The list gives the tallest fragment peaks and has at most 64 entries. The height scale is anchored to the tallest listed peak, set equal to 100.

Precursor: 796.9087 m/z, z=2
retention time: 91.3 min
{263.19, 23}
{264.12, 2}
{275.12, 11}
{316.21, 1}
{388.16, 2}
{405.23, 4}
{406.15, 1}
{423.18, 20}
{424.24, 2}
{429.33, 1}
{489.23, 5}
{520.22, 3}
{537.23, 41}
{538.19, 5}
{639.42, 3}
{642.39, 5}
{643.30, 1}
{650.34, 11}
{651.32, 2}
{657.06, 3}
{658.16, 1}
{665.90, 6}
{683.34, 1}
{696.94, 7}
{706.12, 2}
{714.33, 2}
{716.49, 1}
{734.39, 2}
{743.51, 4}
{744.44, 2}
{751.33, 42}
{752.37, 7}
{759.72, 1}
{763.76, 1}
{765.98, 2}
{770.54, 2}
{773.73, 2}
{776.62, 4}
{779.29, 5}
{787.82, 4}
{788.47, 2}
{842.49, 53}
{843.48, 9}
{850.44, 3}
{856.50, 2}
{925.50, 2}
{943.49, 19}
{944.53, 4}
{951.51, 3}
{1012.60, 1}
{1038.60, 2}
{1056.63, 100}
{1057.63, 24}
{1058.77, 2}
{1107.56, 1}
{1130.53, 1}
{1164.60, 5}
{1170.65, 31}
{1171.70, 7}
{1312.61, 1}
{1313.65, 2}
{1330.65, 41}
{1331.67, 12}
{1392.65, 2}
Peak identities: 263.19 is y2, 423.18 is y3, 537.23 is y4, 650.34 is y5, 751.33 is y6, 850.44 is y7, 951.51 is y8, 1164.60 is y10, 639.42 is y11 2+, 696.94 is y12 2+, 316.21 is b3, 642.39 is b6, 743.51 is b7, 842.49 is b8, 943.49 is b9, 1056.63 is b10, 1170.65 is b11, 1330.65 is b12, 665.90 is b12 2+, 405.23 is y3-H2O, 520.22 is y4-NH3, 925.50 is b9-H2O, 1038.60 is b10-H2O, 1313.65 is b12-NH3, 406.15 is y3-H2O iso1, 424.24 is y3 iso1, 538.19 is y4 iso1, 643.30 is b6 iso1, 651.32 is y5 iso1, 744.44 is b7 iso1, 752.37 is y6 iso1, 843.48 is b8 iso1, 944.53 is b9 iso1, 1057.63 is b10 iso1, 1171.70 is b11 iso1, 1331.67 is b12 iso1
Putative IDs:
1. TVDLGRTVTINC(+57.02)PF: 99%
Molecular formula: C69H113N19O22S
Theoretical neutral mass: 1591.8028 Da
Error: +0.0 ppm
Matched intensity: 88%
Bonds covered: 10 of 13
Protein: Polymeric immunoglobulin receptor (PIGR, P01833)
Location: 141-154
Precursor neutral mass: 1591.803 Da

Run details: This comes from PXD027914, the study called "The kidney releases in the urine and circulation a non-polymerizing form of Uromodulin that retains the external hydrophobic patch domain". Sample origin: Homo sapiens. Sample conditions: method: Orbitrap Fusion Lumos, chymotrypsin digest, CID. The digesting enzyme was chymotrypsin. Acquired with CID fragmentation. Low-resolution MS/MS; allow 0.5 m/z on fragment masses.